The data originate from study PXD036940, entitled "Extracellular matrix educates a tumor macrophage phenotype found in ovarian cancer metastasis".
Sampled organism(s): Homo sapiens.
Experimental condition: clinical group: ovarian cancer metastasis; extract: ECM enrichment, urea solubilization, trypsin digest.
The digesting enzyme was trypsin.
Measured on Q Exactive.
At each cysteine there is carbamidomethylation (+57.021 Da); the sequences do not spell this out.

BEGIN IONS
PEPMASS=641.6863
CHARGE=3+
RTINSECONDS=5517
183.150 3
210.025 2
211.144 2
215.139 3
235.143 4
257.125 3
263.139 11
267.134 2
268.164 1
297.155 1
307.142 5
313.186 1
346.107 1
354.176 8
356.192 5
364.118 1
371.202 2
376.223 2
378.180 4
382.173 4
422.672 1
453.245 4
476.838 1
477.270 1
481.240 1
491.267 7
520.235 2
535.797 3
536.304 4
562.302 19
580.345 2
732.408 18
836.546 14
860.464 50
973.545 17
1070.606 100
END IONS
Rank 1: GGNGIVGAQVPLGAGIALACK (90%)
Chemical formula: C83H143N25O25S
Explained intensity: 79%
Bonds covered: 8 of 20
Organism: Homo sapiens
Measured neutral mass: 1922.037 Da
Termini: one end was not made by the enzyme
Order not shown by the fragments: G1-V10, G13-A14, G15-I16, C20-K21
Peaks accounted for:
  183.150 int PL-CO
  211.144 int PL
  257.125 int GAQ
  268.164 int PLG
  307.142 y2
  313.186 int AGIA
  356.192 int VGAQ
  378.180 y3
  382.173 b5-NH3
  481.240 b6-NH3
  491.267 y4
  535.797 y11²⁺
  562.302 y5
  732.408 y7
  860.464 y9
  973.545 y10
  1070.606 y11